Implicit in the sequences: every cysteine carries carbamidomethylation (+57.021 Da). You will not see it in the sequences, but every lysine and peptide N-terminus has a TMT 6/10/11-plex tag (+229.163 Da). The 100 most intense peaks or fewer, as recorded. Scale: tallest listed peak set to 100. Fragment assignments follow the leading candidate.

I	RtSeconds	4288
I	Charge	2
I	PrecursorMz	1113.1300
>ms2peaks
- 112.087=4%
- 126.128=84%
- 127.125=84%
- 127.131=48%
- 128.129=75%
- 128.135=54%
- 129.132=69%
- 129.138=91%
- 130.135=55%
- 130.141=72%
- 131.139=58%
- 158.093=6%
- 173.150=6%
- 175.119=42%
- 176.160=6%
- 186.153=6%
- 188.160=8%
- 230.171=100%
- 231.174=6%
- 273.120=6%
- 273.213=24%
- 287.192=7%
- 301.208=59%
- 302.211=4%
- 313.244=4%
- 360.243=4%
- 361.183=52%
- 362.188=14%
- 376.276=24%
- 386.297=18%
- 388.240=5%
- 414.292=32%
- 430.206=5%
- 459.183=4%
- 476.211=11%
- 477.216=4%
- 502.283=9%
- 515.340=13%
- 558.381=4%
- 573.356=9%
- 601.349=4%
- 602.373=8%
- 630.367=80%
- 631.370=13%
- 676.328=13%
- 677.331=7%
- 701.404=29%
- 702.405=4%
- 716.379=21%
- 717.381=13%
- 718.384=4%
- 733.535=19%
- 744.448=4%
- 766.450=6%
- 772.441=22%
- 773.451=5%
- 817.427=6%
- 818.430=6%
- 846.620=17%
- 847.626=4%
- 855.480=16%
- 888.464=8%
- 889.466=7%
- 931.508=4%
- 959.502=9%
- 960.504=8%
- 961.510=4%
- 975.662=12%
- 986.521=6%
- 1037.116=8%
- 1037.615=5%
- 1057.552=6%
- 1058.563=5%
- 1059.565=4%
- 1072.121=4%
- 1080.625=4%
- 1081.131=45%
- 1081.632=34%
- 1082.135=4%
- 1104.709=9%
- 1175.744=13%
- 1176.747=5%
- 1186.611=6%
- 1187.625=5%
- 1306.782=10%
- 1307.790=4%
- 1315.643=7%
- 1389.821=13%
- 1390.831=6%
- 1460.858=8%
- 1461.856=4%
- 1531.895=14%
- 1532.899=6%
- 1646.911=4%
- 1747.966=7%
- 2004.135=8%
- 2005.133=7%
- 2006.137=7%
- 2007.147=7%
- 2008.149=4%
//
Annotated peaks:
mz,ion
230.171,tag ion
129.138,reporter ion
126.128,reporter ion
127.125,reporter ion
630.367,b4+
128.129,reporter ion
130.141,reporter ion
129.132,reporter ion
301.208,b1+
131.139,reporter ion
130.135,reporter ion
128.135,reporter ion
127.131,reporter ion
1081.131,parent-CH4SO++
1081.632,parent-CH4SO++ isotope
414.292,b2+
701.404,b5+
273.213,a1+
376.276,y1+
772.441,b6+
733.535,y2+
386.297,a2+
846.620,y3+
855.480,b7-CH4SO+
1531.895,y10-CH4SO+
1175.744,y6+
1389.821,y8-CH4SO+
631.370,b4+ isotope
515.340,b3+
975.662,y4+
1306.782,y7+
1104.709,y5+
602.373,a4+
1460.858,y9-CH4SO+
1315.643,b11-CH4SO+
1747.966,y12-CH4SO+
1532.899,y10-CH4SO+ isotope
986.521,b8-CH4SO+
231.174,tag ion isotope
1390.831,y8-CH4SO+ isotope
1057.552,b9-CH4SO+
773.451,b6+ isotope
1176.747,y6+ isotope
1082.135,parent-CH4SO++ 2nd isotope
847.626,y3+ isotope
702.405,b5+ isotope
302.211,b1+ isotope
744.448,a6+
1307.790,y7+ isotope
1461.856,y9-CH4SO+ isotope
Leading candidate: AITDAAM[Oxidation]MAEELKK 0.99
Share of listed intensity explained: 77% | Backbone bonds with an ion: 13 of 13 | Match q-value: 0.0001 | Measured neutral mass: 2224.245 Da | Residues the ladder does not order: none
Apparently also in the isolation window: GTGGVDTAAVGAVFDISNADR (2+, m/z 1111.57): y1+ 175.119, y3+ 361.183, b2+ 388.240, b4+ 502.283, b5+ 601.349, b6+ 716.379, b7+ 817.427, b8+ 888.464, b9+ 959.502, b10+ 1058.563

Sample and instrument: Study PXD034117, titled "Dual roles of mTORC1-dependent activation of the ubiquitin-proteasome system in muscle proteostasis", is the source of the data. Species: Mus musculus. Conditions of this sample: material: skeletal muscle. The proteins underwent trypsin digestion. Acquisition was done on Q Exactive HF.